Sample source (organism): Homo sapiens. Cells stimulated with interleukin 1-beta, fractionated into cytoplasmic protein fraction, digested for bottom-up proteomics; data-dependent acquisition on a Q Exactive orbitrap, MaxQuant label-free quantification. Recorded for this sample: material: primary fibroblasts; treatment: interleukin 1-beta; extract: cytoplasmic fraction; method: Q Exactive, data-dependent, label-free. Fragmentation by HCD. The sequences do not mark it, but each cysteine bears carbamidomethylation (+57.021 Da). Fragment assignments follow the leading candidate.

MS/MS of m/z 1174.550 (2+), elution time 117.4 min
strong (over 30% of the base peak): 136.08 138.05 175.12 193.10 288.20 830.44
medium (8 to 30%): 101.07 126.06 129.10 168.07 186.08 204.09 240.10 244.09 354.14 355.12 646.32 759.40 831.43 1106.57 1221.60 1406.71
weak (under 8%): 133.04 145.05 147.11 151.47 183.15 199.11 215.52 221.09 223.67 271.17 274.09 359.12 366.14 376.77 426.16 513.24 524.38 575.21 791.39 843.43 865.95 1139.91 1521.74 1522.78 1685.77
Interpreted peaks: y1 = 175.12, y2 = 288.20, y5 = 646.32, y6 = 759.40, y7 = 830.44, y9 = 1106.57, y10 = 1221.60, y12 = 1406.71, y13 = 1521.74, y2-NH3 = 271.17, b15-NH3 = 1685.77, internal DQ = 244.09, internal NED = 359.12, immonium Q = 101.07, immonium Y = 136.08
Potential peptides: {"(+42.01)-GHDQLAYDGKDYIALNEDLR": "90%"}
Mods: acetylation on the N-terminus | Chemical formula: C102H154N28O36 | Intensity explained: 51% | Cleavages seen: 9 of 19 | Precursor neutral mass: 2347.085 Da